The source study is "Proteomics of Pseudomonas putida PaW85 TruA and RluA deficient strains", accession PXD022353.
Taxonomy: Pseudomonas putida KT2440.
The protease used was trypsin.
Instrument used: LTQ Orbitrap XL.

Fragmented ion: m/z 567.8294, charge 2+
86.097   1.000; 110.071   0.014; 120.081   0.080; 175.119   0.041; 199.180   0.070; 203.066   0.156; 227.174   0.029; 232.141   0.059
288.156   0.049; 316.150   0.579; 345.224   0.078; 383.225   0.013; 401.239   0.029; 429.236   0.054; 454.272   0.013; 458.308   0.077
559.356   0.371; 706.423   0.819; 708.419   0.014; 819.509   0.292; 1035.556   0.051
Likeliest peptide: SDLLFTILGR
Conf.: high
Lower-ranked matches: none
Mods: none; Formula: C52H87N13O15; Calculated monoisotopic mass: 1133.6445 Da; Precursor mass error: -0.2 ppm; Share of listed intensity explained: 97%; Bonds covered: 8 of 9; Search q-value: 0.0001; Species: Pseudomonas putida; Precursor neutral mass: 1133.644 Da; Order not fixed by the main ion series: S1-D2
Ion assignments:
imm L/I: 86.10
imm F: 120.08
y1: 175.12
int. LL-CO: 199.18
b2: 203.07
int. LL: 227.17
y2: 232.14
a3: 288.16
b3: 316.15
y3: 345.22
a4: 401.24
b4: 429.24
y4: 458.31
y5: 559.36
y6: 706.42
y7: 819.51